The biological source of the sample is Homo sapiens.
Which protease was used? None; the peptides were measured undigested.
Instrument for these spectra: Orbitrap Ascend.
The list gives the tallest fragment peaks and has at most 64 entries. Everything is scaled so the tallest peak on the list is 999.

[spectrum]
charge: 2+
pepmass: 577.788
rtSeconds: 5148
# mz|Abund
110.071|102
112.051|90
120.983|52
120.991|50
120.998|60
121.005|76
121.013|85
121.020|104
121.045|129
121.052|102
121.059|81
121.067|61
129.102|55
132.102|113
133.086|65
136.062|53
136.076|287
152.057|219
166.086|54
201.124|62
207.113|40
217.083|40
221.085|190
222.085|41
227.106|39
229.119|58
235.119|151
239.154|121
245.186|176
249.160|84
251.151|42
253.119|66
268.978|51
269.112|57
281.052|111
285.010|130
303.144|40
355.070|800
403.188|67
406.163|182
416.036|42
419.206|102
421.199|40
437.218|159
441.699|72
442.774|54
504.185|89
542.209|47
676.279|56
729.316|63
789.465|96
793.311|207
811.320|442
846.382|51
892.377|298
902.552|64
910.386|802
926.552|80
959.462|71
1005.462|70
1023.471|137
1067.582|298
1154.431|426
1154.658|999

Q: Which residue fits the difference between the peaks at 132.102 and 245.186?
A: The gap comes to 113.084. The residue that fits is leucine or isoleucine (L/I), residue mass 113.084.

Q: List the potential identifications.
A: HPWM[Oxidation]QDVLL (0.99)

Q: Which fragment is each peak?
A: 110.071 (Imm-H), 132.102 (y1), 235.119 (b2), 245.186 (y2), 403.188 (b3-H2O), 406.163 (b6++), 421.199 (b3), 793.311 (b6-H2O), 811.320 (b6), 892.377 (b7-H2O), 910.386 (b7), 1005.462 (b8-H2O), 1023.471 (b8)

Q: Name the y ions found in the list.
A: y1 and y2.